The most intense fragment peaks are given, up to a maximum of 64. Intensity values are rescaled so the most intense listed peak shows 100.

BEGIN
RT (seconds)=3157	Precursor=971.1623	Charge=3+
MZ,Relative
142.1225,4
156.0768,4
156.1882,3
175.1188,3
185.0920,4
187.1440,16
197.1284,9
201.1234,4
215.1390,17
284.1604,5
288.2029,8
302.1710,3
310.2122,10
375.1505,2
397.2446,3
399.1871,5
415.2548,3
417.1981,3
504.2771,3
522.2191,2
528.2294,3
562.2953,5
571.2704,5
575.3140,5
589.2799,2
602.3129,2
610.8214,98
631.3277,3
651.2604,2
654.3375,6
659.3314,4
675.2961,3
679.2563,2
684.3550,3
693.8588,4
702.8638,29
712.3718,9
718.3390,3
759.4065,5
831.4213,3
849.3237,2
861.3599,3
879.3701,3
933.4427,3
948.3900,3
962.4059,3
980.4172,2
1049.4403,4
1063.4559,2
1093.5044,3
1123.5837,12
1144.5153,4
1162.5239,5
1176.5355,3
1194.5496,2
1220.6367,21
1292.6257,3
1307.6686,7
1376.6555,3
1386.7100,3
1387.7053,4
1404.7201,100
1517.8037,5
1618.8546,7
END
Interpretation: ITISTDAFEDTVTIPSPPTNVHASEIR
How sure: very high
Calculated mass: 2910.4611 Da
Error: +1.4 ppm
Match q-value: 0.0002
Protein's organism: Homo sapiens
Neutral mass: 2910.465 Da
Peak identities: [(175.12, "y1"), (185.09, "int. PS"), (187.14, "a2"), (197.13, "b2-18"), (201.12, "int. IS"), (215.14, "b2"), (284.16, "int. TIS-18"), (288.20, "y2"), (302.17, "int. TIS"), (310.21, "b3-18"), (375.15, "int. STDA"), (397.24, "b4-18"), (415.25, "b4"), (417.20, "int. ISTD"), (504.28, "y4"), (562.30, "y10^2"), (575.31, "y5"), (602.31, "y11-17^2"), (610.82, "y11^2"), (631.33, "b6"), (654.34, "y12^2"), (684.36, "b7-18"), (693.86, "y13-18^2"), (702.86, "y13^2"), (712.37, "y6"), (759.41, "y14^2"), (831.42, "b8-18"), (1093.50, "b10"), (1123.58, "y10"), (1176.54, "b11-18"), (1194.55, "b11"), (1220.64, "y11"), (1292.63, "y24^2"), (1307.67, "y12"), (1376.66, "b13-18"), (1386.71, "y13-18"), (1387.71, "y13-17"), (1404.72, "y13"), (1517.80, "y14"), (1618.85, "y15")]

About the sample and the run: This one is from Homo sapiens. The sample: material: right atrium biopsy; clinical group: mitral valve regurgitation; fraction: 7. enzyme=trypsin. Fragment spectra were generated by HCD and measured on Q Exactive.